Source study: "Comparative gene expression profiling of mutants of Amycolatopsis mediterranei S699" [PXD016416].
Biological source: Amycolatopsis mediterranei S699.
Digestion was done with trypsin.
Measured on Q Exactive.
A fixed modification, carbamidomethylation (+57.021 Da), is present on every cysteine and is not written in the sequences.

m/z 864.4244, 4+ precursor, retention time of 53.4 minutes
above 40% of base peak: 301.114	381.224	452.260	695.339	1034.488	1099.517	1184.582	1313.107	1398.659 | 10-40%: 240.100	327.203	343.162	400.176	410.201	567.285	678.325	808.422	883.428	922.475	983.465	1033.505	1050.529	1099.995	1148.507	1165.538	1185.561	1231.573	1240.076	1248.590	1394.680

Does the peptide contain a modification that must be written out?
No.

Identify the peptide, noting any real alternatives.
VLNDAFGIEQGLMTTVHAYTQDQNLQDAPHK (99%)

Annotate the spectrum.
{"381.224": "y3", "452.260": "y4", "567.285": "y5", "695.339": "y6", "808.422": "y7", "922.475": "y8", "1050.529": "y9", "1165.538": "y10", "1394.680": "y12", "883.428": "y15++", "983.465": "y17++", "1099.517": "y19++", "1184.582": "y21++", "1248.590": "y22++", "1313.107": "y23++", "327.203": "b3", "678.325": "y6-NH3", "1033.505": "y9-NH3", "1240.076": "y22-NH3++", "301.114": "internal NDA", "343.162": "internal LND"}

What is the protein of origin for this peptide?
Glyceraldehyde-3-phosphate dehydrogenase (RAM_14220, A0A9R0NVE4), residues 163 to 193.